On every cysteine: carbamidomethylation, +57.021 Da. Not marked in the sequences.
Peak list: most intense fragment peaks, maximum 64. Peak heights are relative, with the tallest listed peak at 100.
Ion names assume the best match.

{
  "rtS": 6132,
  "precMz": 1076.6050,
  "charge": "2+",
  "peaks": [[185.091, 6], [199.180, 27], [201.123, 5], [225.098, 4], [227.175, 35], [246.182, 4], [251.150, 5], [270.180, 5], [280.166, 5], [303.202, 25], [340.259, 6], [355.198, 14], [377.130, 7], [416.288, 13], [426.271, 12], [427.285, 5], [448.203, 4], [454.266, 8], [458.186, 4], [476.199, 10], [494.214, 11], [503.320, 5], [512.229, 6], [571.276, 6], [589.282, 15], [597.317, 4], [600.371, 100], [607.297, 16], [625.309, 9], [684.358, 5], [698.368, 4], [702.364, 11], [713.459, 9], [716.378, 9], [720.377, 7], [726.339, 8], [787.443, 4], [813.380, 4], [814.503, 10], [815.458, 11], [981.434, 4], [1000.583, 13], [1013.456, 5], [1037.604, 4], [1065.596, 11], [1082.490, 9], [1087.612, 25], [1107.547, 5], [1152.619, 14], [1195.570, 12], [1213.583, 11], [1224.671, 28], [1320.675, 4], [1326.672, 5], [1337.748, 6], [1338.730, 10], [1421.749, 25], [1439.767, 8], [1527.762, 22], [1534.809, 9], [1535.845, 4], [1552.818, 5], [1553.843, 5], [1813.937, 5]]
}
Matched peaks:
  246.18 y2 +VK
  303.20 y3 +G
  416.29 y4 +I
  503.32 y5 +S
  600.37 y6 +P
  713.46 y7 +I
  814.50 y8 +T
  1000.58 y9 +W
  1087.61 y10 +S
  1224.67 y11 +H
  1337.75 y12 +I
  227.18 b2 +LL
  340.26 b3 +I
  427.29 b4 +S
  716.38 b7 +SSD
  815.46 b8 +V
  1065.60 b10 +IH
  1152.62 b11 +S
  1338.73 b12 +W
  1439.77 b13 +T
  720.38 b13^2+
  1552.82 b14 +I
  698.37 b7-H2O
  1320.68 b12-H2O
  1421.75 b13-H2O
  1534.81 b14-H2O
  199.18 a2
  1037.60 a10
  185.09 internal PS
  201.12 internal IS
  225.10 internal HS
  251.15 internal IH
  270.18 internal IGV
  355.20 internal PSIG
  377.13 internal SSSD
  454.27 internal PSIGV
Best candidate: LLISSSDVIHSWTIPSIGVK
Est. probability: 99%
Modified residues: none
Elemental formula: C99H162N24O29
Mass error: +0.7 ppm
Backbone bonds with an ion: 15 of 19
Observed mass: 2151.195 Da
Order not fixed by the main ion series: S5-D7, V19-K20

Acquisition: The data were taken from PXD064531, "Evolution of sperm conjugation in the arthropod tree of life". Conditions of this sample: organism: Lepyronia quadrangularis; material: spermatostyles (pooled from several males); extract: SDS-PAGE gel slice, in-gel tryptic digest; fraction: gel slice 3. The peptides come from proteins digested with trypsin. Acquisition instrument: Orbitrap Fusion Lumos.